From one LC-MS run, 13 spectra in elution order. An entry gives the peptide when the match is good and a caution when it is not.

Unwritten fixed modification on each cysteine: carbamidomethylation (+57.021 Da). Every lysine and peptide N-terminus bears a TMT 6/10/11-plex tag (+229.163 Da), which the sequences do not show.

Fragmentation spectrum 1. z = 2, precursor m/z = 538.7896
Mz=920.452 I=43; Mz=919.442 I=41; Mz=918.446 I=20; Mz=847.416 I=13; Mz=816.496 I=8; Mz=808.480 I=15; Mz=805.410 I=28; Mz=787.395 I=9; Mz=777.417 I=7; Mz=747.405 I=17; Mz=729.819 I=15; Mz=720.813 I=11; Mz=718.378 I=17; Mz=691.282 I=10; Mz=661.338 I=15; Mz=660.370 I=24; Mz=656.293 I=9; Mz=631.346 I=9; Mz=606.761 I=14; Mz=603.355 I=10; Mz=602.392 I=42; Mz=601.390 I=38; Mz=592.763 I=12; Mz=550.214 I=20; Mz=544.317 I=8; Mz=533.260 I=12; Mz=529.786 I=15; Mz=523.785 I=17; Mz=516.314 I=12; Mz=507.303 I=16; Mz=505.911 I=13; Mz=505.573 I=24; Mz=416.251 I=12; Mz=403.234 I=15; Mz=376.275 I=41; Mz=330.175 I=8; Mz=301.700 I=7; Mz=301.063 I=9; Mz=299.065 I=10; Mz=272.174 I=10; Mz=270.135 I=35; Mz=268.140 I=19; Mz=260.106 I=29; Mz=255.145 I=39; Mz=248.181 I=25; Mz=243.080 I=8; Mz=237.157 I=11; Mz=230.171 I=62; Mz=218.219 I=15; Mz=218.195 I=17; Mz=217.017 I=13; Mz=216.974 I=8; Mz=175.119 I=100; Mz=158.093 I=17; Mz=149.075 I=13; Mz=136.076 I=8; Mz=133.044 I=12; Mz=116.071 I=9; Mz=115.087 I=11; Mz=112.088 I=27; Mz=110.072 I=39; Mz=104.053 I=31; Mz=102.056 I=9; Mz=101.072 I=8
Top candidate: WQSSSPR [0.98]
Modifications: only the fixed ones
Assignments: 101.072 is immonium Q; 112.088 is immonium R-NH3; 158.093 is y1-NH3; 175.119 is y1; 230.171 is whole tag; 255.145 is y2-NH3; 272.174 is y2; 416.251 is b1; 516.314 is a2; 529.786 is p-H2O²⁺; 533.260 is y5; 544.317 is b2; 603.355 is a3; 631.346 is b3; 661.338 is y6; 718.378 is b4; 777.417 is a5; 787.395 is b5-H2O; 805.410 is b5

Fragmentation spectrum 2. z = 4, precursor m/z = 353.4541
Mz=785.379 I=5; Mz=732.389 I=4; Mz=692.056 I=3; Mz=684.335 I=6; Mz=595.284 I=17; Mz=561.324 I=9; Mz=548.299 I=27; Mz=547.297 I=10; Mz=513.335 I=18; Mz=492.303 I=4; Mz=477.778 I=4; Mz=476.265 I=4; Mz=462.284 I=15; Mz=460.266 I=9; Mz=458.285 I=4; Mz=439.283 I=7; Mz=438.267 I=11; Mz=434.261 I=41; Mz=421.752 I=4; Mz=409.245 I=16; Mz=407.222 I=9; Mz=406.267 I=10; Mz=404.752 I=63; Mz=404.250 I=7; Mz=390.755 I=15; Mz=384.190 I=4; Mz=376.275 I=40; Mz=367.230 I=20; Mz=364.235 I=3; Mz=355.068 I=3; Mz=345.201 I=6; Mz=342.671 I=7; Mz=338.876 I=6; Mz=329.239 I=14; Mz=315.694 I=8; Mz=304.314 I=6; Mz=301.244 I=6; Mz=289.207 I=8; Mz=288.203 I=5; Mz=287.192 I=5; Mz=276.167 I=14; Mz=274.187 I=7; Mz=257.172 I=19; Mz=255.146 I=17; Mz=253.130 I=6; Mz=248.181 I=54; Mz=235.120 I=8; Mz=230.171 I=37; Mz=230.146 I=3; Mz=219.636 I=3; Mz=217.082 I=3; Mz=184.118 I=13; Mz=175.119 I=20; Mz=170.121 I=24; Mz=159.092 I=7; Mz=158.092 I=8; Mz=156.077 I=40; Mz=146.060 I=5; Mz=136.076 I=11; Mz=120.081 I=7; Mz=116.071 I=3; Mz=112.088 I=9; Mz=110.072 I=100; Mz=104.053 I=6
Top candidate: HAMDTLHK [0.99]
Modifications: only the fixed ones
Taxon: Rattus norvegicus
Assignments: 104.053 is immonium M; 110.072 is immonium H; 184.118 is b1²⁺; 219.636 is b2²⁺; 230.171 is whole tag; 257.172 is y2²⁺; 342.671 is b4²⁺; 364.235 is y4²⁺; 367.230 is b1; 376.275 is y1; 384.190 is b5-H2O²⁺; 421.752 is y5²⁺; 438.267 is b2; 513.335 is y2; 684.335 is b4; 785.379 is b5

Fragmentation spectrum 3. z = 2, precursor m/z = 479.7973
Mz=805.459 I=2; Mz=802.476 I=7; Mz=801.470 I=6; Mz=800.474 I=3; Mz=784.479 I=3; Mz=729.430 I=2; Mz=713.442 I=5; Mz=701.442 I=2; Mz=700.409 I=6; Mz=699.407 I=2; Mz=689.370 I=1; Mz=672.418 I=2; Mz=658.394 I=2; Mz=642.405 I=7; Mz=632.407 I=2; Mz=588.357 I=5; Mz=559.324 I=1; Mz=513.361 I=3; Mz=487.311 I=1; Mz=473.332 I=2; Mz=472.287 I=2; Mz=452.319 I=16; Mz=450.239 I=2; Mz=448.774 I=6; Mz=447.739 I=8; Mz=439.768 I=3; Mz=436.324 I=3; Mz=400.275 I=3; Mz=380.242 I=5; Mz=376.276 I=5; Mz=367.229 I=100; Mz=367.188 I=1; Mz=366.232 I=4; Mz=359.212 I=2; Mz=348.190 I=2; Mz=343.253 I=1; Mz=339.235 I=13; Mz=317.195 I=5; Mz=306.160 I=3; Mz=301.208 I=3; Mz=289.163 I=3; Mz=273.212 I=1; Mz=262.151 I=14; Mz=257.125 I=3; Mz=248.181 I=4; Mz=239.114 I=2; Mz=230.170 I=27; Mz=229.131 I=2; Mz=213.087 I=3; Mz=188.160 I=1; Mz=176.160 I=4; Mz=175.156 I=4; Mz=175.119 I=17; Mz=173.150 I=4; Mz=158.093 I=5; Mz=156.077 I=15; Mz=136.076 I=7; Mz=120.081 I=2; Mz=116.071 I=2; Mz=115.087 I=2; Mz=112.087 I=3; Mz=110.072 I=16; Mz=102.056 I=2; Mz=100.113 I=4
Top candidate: AVLQ[Deamidated]AAR [0.85]; else something unlisted [0.15]
Modifications: deamidation on Q4
Assignments: 112.087 is immonium R-NH3; 158.093 is y1-NH3; 175.119 is y1; 229.131 is y2-NH3; 230.170 is whole tag; 273.212 is a1; 301.208 is b1; 317.195 is y3; 400.275 is b2; 513.361 is b3; 559.324 is y5; 642.405 is b4; 658.394 is y6; 713.442 is b5; 784.479 is b6

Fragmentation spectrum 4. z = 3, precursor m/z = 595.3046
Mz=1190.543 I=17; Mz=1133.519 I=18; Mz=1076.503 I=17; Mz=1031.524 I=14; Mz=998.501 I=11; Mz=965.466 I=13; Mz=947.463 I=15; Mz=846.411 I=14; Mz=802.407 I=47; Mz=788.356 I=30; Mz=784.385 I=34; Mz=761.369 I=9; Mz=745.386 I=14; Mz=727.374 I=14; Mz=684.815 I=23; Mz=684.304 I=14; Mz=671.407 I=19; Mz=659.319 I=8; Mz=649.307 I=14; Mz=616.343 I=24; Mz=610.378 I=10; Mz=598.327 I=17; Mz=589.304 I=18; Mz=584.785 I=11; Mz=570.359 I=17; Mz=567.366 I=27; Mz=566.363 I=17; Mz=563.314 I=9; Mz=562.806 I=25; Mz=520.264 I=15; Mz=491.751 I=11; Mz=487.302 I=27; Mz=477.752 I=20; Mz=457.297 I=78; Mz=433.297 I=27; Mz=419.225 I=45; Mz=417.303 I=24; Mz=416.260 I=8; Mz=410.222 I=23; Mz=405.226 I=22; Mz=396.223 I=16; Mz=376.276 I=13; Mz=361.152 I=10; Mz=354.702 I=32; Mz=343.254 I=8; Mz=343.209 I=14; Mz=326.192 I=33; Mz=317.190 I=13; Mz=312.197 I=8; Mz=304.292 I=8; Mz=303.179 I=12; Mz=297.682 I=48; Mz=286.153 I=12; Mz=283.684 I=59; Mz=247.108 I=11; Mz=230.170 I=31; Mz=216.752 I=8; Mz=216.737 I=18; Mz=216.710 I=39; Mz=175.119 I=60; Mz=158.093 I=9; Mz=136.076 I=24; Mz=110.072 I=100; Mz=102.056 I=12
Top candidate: IGGHGGE[Dehydrated]YGEEALQR [0.85]; else something unlisted [0.15]
Modifications: dehydration on E7
Assignments: 102.056 is immonium E; 110.072 is immonium H; 136.076 is immonium Y; 158.093 is y1-NH3; 175.119 is y1; 230.170 is whole tag; 286.153 is y2-NH3; 297.682 is b4²⁺; 303.179 is y2; 317.190 is b5-H2O²⁺; 326.192 is b5²⁺; 343.254 is b1; 354.702 is b6²⁺; 410.222 is b7²⁺; 416.260 is y3; 457.297 is b3; 487.302 is y4; 491.751 is b8²⁺; 520.264 is b9²⁺; 584.785 is b10²⁺; 589.304 is p-H2O³⁺; 598.327 is y5-H2O; 616.343 is y5; 649.307 is b11²⁺; 684.304 is y13-NH3²⁺; 684.815 is b12²⁺; 727.374 is y6-H2O; 745.386 is y6; 784.385 is y7-H2O; 802.407 is y7; 947.463 is y8-H2O; 965.466 is y8; 1076.503 is y9; 1133.519 is y10; 1190.543 is y11

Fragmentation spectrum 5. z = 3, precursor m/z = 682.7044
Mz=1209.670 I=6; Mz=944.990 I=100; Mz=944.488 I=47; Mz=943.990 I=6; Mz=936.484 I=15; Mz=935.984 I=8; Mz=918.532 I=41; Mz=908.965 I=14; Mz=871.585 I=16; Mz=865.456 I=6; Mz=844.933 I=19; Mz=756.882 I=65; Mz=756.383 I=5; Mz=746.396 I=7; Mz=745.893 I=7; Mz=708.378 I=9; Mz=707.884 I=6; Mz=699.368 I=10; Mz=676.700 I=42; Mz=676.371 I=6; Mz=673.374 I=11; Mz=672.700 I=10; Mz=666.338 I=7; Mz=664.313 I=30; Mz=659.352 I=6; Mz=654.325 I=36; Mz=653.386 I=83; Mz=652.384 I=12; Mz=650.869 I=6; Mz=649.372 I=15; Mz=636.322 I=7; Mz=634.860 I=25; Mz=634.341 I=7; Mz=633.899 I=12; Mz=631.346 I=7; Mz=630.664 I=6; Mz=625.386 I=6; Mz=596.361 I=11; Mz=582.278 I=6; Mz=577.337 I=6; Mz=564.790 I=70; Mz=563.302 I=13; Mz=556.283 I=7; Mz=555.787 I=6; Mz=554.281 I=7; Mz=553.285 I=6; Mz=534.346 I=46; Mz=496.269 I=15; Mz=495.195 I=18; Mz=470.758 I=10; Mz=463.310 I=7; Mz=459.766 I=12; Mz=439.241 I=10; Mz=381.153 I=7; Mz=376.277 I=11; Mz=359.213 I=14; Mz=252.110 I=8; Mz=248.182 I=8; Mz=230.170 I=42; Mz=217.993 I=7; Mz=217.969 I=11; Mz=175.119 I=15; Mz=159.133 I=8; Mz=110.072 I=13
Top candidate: no confident match

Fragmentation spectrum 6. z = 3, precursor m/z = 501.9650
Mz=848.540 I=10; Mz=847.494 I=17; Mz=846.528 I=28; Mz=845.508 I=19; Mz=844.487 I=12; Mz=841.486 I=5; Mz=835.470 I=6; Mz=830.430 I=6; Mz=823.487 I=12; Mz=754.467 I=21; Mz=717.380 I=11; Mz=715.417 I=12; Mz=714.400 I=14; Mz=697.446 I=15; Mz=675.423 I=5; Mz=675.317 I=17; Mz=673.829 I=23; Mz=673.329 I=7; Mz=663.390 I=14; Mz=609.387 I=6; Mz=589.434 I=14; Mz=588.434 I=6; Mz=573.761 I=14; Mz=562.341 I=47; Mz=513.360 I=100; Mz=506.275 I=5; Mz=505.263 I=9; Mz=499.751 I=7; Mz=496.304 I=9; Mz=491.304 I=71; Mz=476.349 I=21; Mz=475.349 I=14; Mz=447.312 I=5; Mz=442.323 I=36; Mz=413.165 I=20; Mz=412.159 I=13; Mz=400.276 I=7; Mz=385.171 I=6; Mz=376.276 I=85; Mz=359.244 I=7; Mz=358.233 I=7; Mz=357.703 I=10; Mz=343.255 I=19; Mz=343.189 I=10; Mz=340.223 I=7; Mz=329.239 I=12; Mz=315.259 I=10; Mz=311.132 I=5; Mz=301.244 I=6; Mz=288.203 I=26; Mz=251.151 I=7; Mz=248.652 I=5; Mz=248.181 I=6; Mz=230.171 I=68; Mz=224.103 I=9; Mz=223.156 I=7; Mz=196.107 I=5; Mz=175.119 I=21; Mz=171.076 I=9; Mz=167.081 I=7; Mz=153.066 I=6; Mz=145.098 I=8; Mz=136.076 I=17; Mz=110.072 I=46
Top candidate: IVAPSGSTADK [0.99]
Modifications: only the fixed ones
Taxon: Rattus norvegicus
Assignments: 230.171 is whole tag; 315.259 is a1; 343.255 is b1; 376.276 is y1; 442.323 is b2; 491.304 is y2; 513.360 is b3; 562.341 is y3; 663.390 is y4; 697.446 is b5; 754.467 is b6; 823.487 is b7-H2O

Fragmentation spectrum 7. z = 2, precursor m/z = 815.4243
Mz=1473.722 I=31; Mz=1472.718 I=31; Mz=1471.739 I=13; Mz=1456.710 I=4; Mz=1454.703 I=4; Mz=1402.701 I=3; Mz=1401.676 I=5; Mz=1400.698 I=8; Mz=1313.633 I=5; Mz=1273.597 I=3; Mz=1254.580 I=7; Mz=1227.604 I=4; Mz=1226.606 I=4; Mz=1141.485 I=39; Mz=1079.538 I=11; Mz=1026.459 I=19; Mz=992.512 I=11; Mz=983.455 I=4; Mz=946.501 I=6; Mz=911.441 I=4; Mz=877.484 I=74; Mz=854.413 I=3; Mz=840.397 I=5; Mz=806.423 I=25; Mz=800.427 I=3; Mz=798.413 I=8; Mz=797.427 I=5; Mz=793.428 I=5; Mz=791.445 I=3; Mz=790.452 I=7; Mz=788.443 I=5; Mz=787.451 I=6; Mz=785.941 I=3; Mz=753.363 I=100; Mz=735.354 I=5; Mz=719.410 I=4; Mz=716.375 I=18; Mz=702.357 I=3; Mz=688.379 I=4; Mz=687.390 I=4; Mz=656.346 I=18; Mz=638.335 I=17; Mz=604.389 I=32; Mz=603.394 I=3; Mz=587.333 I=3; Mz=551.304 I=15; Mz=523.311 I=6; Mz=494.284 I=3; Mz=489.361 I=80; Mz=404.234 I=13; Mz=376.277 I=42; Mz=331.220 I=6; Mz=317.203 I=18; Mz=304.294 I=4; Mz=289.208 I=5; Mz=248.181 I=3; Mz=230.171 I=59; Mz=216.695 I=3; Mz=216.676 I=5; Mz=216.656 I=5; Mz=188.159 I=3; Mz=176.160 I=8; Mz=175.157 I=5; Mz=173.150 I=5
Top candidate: SSFSN[Deamidated]SADDIK [0.99]
Modifications: deamidation on N5
Taxon: Rattus norvegicus
Assignments: 230.171 is whole tag; 289.208 is a1; 317.203 is b1; 376.277 is y1; 404.234 is b2; 489.361 is y2; 523.311 is a3; 551.304 is b3; 604.389 is y3; 638.335 is b4; 719.410 is y4; 735.354 is b5-H2O; 753.363 is b5; 790.452 is y5; 806.423 is p-H2O²⁺; 840.397 is b6; 877.484 is y6; 911.441 is b7; 992.512 is y7; 1026.459 is b8; 1079.538 is y8; 1141.485 is b9; 1226.606 is y9; 1227.604 is y9 isotope; 1254.580 is b10; 1313.633 is y10

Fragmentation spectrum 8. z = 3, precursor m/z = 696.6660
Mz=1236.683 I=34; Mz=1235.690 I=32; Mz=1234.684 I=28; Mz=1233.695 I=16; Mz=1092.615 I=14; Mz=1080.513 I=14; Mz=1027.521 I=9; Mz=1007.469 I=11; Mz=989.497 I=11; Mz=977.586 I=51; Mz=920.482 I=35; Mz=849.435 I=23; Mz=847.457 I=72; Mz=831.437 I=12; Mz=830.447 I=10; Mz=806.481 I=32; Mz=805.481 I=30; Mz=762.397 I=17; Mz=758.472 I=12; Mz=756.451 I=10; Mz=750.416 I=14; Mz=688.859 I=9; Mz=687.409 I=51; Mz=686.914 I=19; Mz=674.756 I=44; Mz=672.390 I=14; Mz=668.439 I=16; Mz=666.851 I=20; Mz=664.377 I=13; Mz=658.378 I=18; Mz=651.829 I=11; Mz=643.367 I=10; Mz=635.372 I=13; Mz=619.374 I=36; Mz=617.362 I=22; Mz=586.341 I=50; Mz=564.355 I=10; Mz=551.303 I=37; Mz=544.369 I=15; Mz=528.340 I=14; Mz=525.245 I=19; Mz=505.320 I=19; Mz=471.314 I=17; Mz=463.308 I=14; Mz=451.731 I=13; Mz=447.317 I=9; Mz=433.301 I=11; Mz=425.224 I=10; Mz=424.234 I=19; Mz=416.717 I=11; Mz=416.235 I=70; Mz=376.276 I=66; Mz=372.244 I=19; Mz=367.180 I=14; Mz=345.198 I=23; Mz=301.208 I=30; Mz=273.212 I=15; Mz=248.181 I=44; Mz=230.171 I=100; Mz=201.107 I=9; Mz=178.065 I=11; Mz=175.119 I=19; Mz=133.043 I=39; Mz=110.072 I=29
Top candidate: SFSPNSACCPMNEK as its M+1 isotope [0.99]
Modifications: only the fixed ones
Taxon: Rattus norvegicus
Assignments: 133.043 is immonium C(cam); 230.171 is whole tag; 376.276 is y1; 424.234 is y5²⁺; 505.320 is y2; 551.303 is b3; 750.416 is y4; 762.397 is b5; 847.457 is y5; 849.435 is b6; 920.482 is b7; 1007.469 is y6; 1080.513 is b8

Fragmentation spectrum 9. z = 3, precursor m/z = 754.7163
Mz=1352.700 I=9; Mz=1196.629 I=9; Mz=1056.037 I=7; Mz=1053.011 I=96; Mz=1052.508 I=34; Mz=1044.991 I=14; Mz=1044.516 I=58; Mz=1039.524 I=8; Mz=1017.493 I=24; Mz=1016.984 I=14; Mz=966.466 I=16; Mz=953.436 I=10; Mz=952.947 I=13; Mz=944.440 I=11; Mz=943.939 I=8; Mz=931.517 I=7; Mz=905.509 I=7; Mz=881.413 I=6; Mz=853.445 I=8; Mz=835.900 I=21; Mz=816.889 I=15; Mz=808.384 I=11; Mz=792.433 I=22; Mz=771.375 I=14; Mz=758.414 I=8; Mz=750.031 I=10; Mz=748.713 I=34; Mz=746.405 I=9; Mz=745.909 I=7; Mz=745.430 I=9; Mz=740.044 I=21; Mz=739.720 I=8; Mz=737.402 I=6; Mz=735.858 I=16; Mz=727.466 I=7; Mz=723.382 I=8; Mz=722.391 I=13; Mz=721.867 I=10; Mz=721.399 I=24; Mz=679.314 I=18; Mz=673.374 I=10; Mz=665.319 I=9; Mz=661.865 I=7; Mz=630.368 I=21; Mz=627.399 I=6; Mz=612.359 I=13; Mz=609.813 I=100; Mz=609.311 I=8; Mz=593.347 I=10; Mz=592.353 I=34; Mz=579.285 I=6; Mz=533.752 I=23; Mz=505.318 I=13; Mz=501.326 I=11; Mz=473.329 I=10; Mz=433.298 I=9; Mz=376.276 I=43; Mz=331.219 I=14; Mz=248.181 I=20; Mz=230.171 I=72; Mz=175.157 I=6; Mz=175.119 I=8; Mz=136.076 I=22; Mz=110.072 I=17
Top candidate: TGLEQGNDAGYLAESEK, carrying a sodium ion in place of a proton (+21.982 Da) at an undetermined site [0.90]
Taxon: Rattus norvegicus
Assignments: 136.076 is immonium Y; 230.171 is whole tag; 331.219 is b1; 376.276 is y1; 473.329 is a3; 501.326 is b3; 505.318 is y2; 592.353 is y3; 612.359 is b4-H2O; 630.368 is b4; 721.399 is y4; 748.713 is p-H2O³⁺; 792.433 is y5; 808.384 is y13-NH3²⁺; 816.889 is y13²⁺; 881.413 is y14²⁺; 905.509 is y6; 966.466 is y16²⁺; 1196.629 is y9

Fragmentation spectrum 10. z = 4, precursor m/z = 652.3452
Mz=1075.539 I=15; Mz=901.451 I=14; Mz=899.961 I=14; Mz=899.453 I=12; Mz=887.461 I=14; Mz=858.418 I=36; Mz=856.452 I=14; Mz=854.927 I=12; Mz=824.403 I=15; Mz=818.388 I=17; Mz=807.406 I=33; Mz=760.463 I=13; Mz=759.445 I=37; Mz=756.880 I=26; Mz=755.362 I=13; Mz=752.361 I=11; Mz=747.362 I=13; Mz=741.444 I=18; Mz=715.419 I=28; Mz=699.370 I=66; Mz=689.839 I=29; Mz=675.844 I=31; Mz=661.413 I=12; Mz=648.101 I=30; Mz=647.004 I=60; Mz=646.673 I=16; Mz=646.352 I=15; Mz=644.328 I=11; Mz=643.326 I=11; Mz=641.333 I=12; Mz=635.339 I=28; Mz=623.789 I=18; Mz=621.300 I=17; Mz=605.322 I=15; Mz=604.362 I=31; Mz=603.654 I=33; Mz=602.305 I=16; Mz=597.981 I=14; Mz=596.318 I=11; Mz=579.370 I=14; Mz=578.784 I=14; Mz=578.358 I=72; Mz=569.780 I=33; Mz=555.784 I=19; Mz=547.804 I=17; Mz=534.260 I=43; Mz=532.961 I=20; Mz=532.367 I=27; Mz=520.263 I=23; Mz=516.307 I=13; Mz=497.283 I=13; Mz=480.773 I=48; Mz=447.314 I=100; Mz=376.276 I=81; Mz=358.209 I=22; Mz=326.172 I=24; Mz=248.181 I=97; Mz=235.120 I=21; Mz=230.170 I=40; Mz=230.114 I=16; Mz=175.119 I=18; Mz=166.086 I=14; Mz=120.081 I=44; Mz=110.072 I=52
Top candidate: DLLSTPHTN[Deamidated]GAPPDSGFLRPQR [0.85]; else something unlisted [0.15]
Modifications: deamidation on N9
Assignments: 110.072 is immonium H; 120.081 is immonium F; 175.119 is y1; 230.170 is whole tag; 480.773 is y8²⁺; 497.283 is b7²⁺; 547.804 is b8²⁺; 596.318 is b9-H2O²⁺; 605.322 is b9²⁺; 635.339 is y11²⁺; 699.370 is y13²⁺; 756.880 is y14²⁺; 759.445 is b5; 807.406 is y15²⁺

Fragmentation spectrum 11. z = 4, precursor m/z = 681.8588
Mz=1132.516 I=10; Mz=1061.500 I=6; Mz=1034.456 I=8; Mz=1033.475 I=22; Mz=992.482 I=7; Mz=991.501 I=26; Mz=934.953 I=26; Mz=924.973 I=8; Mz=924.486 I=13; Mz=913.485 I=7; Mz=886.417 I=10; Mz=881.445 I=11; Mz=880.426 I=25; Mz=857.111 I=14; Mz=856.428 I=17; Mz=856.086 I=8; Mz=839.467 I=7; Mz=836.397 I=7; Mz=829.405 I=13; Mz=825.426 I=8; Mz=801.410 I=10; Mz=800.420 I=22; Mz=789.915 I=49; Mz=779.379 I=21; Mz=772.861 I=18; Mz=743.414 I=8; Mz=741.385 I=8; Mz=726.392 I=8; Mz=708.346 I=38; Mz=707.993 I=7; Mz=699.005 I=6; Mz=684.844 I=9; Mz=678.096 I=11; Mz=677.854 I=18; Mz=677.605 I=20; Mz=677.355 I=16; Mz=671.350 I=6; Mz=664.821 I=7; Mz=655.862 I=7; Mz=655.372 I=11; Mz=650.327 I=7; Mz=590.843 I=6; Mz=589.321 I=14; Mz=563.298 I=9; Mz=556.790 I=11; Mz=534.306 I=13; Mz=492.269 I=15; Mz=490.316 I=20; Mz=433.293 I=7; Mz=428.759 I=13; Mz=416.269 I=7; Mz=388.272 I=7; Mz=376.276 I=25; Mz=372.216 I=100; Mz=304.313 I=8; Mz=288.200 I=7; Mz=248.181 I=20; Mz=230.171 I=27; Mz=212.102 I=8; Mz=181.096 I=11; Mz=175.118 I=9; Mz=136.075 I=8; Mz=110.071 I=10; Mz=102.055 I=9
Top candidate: IREDLPNLESSEETEQINK plus a sodium ion in place of a proton (+21.982 Da), site not determined [0.90]
Taxon: Rattus norvegicus
Assignments: 102.055 is immonium E; 212.102 is int. PN; 230.171 is whole tag; 372.216 is b4²⁺; 376.276 is y1; 428.759 is b5²⁺; 490.316 is y2; 492.269 is y6²⁺; 534.306 is b7²⁺; 556.790 is y7²⁺; 590.843 is b8²⁺; 655.372 is b9²⁺; 664.821 is y9²⁺; 677.355 is p-H2O⁴⁺; 677.605 is p-NH3⁴⁺; 677.854 is p-NH3⁴⁺ isotope; 708.346 is y10²⁺; 726.392 is b4-NH3; 743.414 is b4; 772.861 is y11²⁺; 829.405 is y12²⁺; 839.467 is b5-NH3; 886.417 is y13²⁺; 934.953 is y14²⁺; 991.501 is y15²⁺; 1061.500 is b16²⁺

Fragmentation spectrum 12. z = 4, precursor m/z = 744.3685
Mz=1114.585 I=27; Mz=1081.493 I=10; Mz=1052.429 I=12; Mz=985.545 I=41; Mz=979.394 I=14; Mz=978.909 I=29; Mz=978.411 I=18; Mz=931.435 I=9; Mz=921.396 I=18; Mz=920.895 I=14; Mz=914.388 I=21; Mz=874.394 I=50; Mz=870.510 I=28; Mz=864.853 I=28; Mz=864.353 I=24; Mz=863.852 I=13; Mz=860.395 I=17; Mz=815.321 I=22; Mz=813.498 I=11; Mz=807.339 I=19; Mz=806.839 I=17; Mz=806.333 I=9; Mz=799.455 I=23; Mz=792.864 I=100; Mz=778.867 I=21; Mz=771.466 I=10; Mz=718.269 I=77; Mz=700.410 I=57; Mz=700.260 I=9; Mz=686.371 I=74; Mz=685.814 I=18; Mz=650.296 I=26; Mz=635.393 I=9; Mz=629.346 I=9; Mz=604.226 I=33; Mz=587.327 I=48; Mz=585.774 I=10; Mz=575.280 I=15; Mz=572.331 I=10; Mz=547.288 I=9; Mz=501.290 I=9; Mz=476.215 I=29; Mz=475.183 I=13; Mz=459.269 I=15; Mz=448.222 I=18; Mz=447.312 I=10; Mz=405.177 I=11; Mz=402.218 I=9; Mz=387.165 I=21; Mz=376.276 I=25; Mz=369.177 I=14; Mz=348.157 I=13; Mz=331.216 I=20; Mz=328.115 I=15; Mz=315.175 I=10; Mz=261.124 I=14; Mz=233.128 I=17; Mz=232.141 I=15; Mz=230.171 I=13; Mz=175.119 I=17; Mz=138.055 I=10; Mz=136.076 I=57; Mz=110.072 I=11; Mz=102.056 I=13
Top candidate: VVNDDCTHEADVYIEN[Deamidated]GIIQQVGR [0.99]
Modifications: deamidation on N16
Taxon: Rattus norvegicus
Assignments: 102.056 is immonium E; 110.072 is immonium H; 136.076 is immonium Y; 175.119 is y1; 230.171 is whole tag; 232.141 is y2; 459.269 is y4; 585.774 is b8²⁺; 587.327 is y5; 650.296 is b9²⁺; 685.814 is b10²⁺; 700.410 is y6; 792.864 is b12²⁺; 813.498 is y7; 870.510 is y8; 874.394 is b13²⁺; 985.545 is y9; 1114.585 is y10

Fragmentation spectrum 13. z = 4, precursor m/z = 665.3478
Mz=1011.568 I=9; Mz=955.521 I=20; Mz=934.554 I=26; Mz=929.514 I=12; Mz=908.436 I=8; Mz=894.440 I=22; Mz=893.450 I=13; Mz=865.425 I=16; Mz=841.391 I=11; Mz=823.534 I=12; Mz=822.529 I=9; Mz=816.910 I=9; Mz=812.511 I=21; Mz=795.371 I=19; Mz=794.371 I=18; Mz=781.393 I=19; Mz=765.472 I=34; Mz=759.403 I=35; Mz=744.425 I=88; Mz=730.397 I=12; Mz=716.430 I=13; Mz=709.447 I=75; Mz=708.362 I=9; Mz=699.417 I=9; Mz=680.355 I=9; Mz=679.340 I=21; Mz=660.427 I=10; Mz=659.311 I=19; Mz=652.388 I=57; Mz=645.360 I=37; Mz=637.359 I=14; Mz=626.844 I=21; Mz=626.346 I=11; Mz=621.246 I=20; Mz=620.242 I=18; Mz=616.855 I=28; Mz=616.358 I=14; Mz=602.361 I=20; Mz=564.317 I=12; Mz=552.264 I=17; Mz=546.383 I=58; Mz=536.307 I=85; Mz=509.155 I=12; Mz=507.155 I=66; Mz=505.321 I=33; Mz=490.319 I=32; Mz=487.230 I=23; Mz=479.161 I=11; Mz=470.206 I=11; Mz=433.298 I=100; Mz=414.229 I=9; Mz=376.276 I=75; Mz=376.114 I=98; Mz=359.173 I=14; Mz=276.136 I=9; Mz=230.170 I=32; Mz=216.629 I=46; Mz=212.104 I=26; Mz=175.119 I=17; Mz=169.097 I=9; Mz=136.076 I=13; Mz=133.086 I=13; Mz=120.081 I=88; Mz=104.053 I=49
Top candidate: GIGMGNLGPAGMGMEGIGFGINK + a sodium ion in place of a proton (+21.982 Da) (site open) [0.40]; else something unlisted [0.60]
Assignments: 104.053 is immonium M; 120.081 is immonium F; 230.170 is whole tag; 359.173 is int. IGMG; 376.276 is y1; 490.319 is y2; 645.360 is b5; 660.427 is y4; 759.403 is b6; 781.393 is y13²⁺; 816.910 is y14²⁺; 865.425 is y15²⁺; 929.514 is b8

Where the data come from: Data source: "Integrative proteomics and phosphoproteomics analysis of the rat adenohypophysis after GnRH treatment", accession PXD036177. Material from Rattus norvegicus was analysed. The study asks how gonadotropin-releasing hormone (GnRH) stimulation changes protein abundance and protein phosphorylation in the rat adenohypophysis, in relation to FSH synthesis and secretion. Male rats received a GnRH analog (gonadorelin) or served as negative controls, three pooled replicates per group. Samples were TMT-labelled, combined, fractionated by high-pH HPLC and analysed for the proteome and an IMAC-enriched phosphoproteome. Conditions of this sample: material: adenohypophysis; multiplexed conditions: negative control and GnRH (gonadorelin) treated. The protein sample was treated with trypsin for digestion. Precursors were fragmented using HCD; instrument: Q Exactive HF.